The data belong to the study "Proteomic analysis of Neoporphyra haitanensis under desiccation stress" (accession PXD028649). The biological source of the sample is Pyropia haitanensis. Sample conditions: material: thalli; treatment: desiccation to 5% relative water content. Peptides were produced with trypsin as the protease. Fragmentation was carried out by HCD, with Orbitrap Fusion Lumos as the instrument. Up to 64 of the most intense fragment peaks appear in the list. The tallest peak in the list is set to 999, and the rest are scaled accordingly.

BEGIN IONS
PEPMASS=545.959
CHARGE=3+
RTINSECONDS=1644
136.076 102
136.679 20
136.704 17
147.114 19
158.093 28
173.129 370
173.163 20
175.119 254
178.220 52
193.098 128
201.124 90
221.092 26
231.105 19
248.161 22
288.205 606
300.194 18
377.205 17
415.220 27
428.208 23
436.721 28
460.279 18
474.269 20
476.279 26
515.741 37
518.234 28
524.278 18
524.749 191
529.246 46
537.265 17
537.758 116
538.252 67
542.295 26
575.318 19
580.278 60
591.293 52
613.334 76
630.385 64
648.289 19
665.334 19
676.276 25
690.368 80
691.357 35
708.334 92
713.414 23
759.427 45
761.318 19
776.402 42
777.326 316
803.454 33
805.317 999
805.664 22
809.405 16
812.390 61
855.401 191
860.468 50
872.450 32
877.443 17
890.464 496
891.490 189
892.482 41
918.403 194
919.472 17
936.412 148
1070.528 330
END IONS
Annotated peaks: y1+ +K (147.114); y4+ +EAI (460.279); y6+ +GI (630.385); y7+ +E (759.427); y8+ +T (860.468); b5+ (542.295); b6+ +A (613.334); b7+ +Y (776.402); b8+ +T (877.443); immonium Y (136.076)
Proposed peptide: KGQEVAYTEGIEAIK (90%)
Formula: C72H118N18O25
Bonds covered: 7 of 14
Observed mass: 1634.855 Da